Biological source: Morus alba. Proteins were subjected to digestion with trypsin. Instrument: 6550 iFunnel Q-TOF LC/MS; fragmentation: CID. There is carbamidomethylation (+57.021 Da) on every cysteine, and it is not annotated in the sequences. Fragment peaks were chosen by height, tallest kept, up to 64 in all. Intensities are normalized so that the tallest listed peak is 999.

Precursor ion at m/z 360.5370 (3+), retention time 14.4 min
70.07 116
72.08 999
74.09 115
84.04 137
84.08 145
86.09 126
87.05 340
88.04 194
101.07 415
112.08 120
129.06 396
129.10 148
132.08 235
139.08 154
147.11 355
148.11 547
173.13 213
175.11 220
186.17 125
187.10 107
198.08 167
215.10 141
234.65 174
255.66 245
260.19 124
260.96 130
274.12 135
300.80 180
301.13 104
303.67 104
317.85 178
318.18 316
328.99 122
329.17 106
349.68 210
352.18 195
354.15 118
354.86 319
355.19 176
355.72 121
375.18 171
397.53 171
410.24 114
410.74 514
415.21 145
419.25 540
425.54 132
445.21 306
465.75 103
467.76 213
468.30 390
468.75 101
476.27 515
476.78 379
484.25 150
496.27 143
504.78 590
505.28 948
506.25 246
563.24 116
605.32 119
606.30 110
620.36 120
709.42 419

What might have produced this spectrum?
1. AGNQIQHLAK | 0.99

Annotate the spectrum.
ion	m/z
y1	147.11
y4	468.30
y4^2	234.65
y6	709.42
y7^2	419.25
y8^2	476.27
y9^2	504.78
b2	129.06
b5	484.25
y1-H2O	129.10
y7-NH3^2	410.74
y8-NH3^2	467.76
y9-NH3^2	496.27
a2	101.07
precursor-NH3^3	354.86
Q-NH3 immonium	84.04
K-NH3 immonium	84.08
L/I immonium	86.09
N immonium	87.05

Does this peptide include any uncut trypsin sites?
No missed cleavages.

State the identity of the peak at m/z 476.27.
The peak at m/z 476.27 belongs to y8^2, i.e. the last 8 residues (NQIQHLAK), charge 2+.

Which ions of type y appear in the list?
y1, y4, y6, y7, y8 and y9.

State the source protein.
Uncharacterized protein (L484_002346, W9RR71, Morus notabilis), residues 158 to 167.